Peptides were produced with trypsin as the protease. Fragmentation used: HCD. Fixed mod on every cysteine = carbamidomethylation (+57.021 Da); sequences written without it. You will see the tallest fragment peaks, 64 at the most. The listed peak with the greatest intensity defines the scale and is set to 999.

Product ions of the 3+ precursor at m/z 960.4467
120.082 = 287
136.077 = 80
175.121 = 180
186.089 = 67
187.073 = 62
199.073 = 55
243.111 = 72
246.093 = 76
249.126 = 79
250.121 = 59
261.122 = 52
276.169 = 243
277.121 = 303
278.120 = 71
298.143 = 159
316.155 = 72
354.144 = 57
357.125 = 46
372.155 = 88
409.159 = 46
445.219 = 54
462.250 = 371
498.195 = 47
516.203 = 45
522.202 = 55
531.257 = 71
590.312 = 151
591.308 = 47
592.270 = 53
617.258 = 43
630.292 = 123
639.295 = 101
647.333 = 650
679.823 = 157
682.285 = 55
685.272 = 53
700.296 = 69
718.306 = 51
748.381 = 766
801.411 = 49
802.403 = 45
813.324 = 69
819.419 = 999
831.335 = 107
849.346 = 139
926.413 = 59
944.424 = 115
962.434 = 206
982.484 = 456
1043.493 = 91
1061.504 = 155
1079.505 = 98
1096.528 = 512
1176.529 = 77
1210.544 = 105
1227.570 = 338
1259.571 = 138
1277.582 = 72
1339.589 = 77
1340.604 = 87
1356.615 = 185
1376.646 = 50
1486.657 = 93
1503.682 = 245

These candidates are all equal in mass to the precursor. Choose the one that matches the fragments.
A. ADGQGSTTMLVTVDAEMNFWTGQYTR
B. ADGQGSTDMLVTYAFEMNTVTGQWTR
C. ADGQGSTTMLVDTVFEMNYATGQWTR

Answer: C

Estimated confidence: very high
Marked peaks: 819.419 = y7, 748.381 = y6, 647.333 = y5, 1096.528 = y9, 982.484 = y8, 462.250 = y3, 1227.570 = y10, 277.121 = int(FE), 120.082 = immonium F, 1503.682 = y12, 276.169 = y2, 962.434 = b10, 1356.615 = y11, 175.121 = y1, 298.143 = int(VDT-H2O), 1061.504 = b11, 590.312 = y4, 849.346 = b9, 1259.571 = b13-H2O, 944.424 = b10-H2O, 831.335 = b9-H2O, 1210.544 = y10-NH3, 1079.505 = y9-NH3, 1486.657 = y12-NH3, 1043.493 = b11-H2O, 372.155 = b4, 1340.604 = y11-NH3 iso1, 136.077 = immonium Y, 249.126 = int(FE-CO), 1176.529 = b12, 1339.589 = y11-NH3, 246.093 = int(MN), 1277.582 = b13, 316.155 = int(VDT), 243.111 = int(GQG), 700.296 = b8-H2O, 186.089 = int(GQ), 187.073 = b2, 354.144 = b4-H2O, 445.219 = y3-NH3, 718.306 = b8, 1376.646 = b14, 801.411 = y7-H2O, 498.195 = b6-H2O, 409.159 = int(MNY), 617.258 = b7